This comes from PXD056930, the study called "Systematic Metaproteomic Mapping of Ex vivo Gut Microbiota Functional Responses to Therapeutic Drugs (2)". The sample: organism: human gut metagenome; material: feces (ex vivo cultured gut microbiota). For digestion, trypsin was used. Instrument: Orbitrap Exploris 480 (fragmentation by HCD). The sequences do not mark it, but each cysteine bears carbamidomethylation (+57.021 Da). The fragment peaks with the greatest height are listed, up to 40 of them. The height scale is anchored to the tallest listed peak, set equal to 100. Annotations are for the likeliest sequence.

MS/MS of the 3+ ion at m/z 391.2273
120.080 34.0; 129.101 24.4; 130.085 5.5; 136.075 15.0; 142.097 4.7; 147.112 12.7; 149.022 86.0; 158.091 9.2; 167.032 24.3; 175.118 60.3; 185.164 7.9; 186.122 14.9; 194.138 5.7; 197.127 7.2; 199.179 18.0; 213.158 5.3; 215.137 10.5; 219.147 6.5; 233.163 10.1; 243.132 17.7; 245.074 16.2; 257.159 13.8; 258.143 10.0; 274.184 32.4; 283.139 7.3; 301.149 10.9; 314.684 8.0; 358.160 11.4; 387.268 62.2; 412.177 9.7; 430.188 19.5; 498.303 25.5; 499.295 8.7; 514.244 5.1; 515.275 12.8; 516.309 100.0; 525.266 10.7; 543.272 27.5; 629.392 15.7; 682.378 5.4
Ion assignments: 175.118: y1 +R | 274.184: y2 +V | 387.268: y3 +L | 194.138: y3++ | 516.309: y4 +E | 629.392: y5 +L | 186.122: b2 +GK | 301.149: b3 +D | 430.188: b4 +E | 543.272: b5 +L | 158.091: y1-NH3 | 257.159: y2-NH3 | 498.303: y4-H2O | 283.139: b3-H2O | 412.177: b4-H2O | 525.266: b5-H2O | 515.275: a5 | 185.164: int(LV-CO) | 213.158: int(LV) | 215.137: int(EL-CO) | 243.132: int(EL) | 245.074: int(DE) | 358.160: int(DEL)
Proposed sequence: GKDELLELVR (99%)
Formula: C51H90N14O17 | Calculated monoisotopic mass: 1170.6608 Da | Intensity explained: 64% | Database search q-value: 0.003 | Measured neutral mass: 1170.660 Da | Order taken from the database: G1-K2